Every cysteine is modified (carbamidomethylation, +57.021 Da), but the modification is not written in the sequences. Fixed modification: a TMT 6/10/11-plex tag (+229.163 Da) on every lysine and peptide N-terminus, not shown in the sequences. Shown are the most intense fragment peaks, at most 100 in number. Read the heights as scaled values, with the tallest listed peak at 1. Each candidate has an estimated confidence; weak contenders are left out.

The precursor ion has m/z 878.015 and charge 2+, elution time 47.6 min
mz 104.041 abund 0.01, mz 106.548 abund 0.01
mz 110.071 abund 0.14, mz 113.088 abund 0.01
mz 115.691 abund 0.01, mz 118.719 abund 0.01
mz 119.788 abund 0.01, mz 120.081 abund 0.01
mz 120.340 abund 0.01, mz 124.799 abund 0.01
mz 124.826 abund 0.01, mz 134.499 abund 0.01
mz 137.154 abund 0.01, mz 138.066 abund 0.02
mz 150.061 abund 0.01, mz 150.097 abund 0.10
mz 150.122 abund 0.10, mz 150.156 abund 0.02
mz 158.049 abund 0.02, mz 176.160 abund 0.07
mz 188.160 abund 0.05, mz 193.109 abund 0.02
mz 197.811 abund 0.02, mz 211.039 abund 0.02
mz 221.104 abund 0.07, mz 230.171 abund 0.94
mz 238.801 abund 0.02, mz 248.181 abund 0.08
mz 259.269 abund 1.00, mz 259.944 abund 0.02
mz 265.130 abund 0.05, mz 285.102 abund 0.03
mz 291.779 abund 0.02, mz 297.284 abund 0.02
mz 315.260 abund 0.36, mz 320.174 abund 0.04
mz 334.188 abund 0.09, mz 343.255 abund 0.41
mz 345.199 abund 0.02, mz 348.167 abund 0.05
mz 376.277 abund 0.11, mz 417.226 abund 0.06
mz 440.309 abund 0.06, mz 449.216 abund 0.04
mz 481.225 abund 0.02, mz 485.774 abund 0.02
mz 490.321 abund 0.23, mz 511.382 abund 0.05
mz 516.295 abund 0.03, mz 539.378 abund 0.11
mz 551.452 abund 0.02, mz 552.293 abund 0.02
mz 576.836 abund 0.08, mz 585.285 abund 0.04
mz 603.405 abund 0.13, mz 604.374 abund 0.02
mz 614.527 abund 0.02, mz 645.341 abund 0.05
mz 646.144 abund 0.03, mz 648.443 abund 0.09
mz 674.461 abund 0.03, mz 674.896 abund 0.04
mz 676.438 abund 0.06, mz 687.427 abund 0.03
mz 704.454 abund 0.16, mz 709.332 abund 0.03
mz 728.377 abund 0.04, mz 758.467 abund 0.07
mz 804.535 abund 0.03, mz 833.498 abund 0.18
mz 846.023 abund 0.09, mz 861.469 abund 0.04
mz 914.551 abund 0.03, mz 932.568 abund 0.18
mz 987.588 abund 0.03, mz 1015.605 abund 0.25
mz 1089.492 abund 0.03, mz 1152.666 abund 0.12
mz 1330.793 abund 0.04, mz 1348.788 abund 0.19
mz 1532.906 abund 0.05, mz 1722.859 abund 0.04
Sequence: IPVHM(+15.99)VETINK
Estimated confidence: 99%
Share of listed intensity explained: 59% | Backbone bonds with an ion: 10 of 10 | Organism: Bacillus subtilis | Residues whose order the peaks leave open: none
Explained peaks: imm(H) = 110.071, cleaved tag = 230.171, a1 = 315.260, internal-PVH = 334.188, b1 = 343.255, y1 = 376.277, b2 = 440.309, internal-PVHM(+15.99) = 481.225, y2 = 490.321, a3 = 511.382, b3 = 539.378, y3 = 603.405, a4 = 648.443, b4 = 676.438, y4-17 = 687.427, y4 = 704.454, internal-PVHM(+15.99)VE = 709.332, y5 = 833.498, precursor-64^2 = 846.023, y6-18 = 914.551, y6 = 932.568, b7-64 = 987.588, y7-64 = 1015.605, y8-64 = 1152.666, y10-64 = 1348.788

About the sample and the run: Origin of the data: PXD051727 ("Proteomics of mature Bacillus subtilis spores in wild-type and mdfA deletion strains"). Sample: Bacillus subtilis PY79. Sample conditions: strain: PY79; material: mature spores; extract: high pH reversed-phase peptide fraction; fraction: 5. Protease for the digest: trypsin. Spectrometer: Orbitrap Fusion.